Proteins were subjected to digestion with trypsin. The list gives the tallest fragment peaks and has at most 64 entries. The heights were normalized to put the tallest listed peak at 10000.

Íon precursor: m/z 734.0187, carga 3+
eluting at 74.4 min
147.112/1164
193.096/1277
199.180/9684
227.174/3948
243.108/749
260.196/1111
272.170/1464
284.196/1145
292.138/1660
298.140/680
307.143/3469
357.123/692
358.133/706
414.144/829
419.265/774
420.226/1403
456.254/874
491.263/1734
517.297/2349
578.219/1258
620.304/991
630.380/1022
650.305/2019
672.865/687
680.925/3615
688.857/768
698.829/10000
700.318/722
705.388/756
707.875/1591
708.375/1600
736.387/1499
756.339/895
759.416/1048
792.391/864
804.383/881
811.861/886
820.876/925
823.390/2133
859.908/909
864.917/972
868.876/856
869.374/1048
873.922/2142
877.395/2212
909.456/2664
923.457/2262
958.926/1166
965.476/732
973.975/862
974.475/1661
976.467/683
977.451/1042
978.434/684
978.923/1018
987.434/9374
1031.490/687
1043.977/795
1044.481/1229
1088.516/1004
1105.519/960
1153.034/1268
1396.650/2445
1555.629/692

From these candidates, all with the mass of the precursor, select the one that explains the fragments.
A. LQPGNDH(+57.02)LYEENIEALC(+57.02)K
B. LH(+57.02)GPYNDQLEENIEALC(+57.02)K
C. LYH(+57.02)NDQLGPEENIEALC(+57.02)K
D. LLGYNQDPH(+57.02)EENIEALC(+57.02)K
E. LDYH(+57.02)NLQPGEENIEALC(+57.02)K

Option D, LLGYNQDPH(+57.02)EENIEALC(+57.02)K.

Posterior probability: 0.90
Peak identities: 147.112 = y1, 199.180 = a2, 227.174 = b2, 243.108 = internal NQ, 284.196 = b3, 292.138 = internal PH(+57.02), 307.143 = y2, 358.133 = internal NQD, 420.226 = y3, 491.263 = y4, 620.304 = y5, 650.305 = y10^2, 698.829 = y11^2, 756.339 = y12^2, 804.383 = b7, 811.861 = y13-NH3^2, 868.876 = y14-NH3^2, 869.374 = y14-NH3^2+i, 877.395 = y14^2, 958.926 = y15^2, 976.467 = y8, 978.434 = y16-H2O^2, 978.923 = y16-NH3^2, 987.434 = y16^2, 1043.977 = y17^2, 1044.481 = y17^2+i, 1105.519 = y9, 1396.650 = y11